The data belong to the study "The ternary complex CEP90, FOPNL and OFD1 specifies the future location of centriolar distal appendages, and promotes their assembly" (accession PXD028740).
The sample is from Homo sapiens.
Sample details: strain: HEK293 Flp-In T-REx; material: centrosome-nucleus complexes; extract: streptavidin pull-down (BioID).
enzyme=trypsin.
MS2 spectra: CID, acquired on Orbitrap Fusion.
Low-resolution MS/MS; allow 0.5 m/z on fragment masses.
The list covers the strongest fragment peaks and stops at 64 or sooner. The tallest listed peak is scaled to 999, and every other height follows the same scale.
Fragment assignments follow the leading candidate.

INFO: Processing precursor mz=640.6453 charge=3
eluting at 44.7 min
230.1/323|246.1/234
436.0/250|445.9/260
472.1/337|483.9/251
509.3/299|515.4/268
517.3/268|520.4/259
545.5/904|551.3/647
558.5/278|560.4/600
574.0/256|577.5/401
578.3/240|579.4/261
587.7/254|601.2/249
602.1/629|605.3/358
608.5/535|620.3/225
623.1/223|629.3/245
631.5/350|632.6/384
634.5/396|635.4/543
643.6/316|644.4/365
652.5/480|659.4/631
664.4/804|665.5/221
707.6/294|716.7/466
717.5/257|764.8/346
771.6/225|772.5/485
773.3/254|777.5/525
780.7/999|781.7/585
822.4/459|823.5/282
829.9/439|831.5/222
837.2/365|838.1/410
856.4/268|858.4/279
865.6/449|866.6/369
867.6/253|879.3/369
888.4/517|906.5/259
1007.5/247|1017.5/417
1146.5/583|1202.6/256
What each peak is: 545.5 -> b11^2 | 558.5 -> b16^3 | 577.5 -> b17^3 | 601.2 -> b18^3 | 602.1 -> b12^2 | 652.5 -> b13^2 | 707.6 -> b14-H2O^2 | 716.7 -> b14^2 | 771.6 -> b15-H2O^2 | 780.7 -> b15^2 | 831.5 -> y8 | 837.2 -> b16^2 | 856.4 -> b17-H2O^2 | 865.6 -> b17^2 | 888.4 -> y9 | 1202.6 -> y13 or b12
Rank 1: HTHVQDGEAGGITQQIGAT (tentative, 55%); else none of these (tentative, 45%)
Neutral mass: 1918.914 Da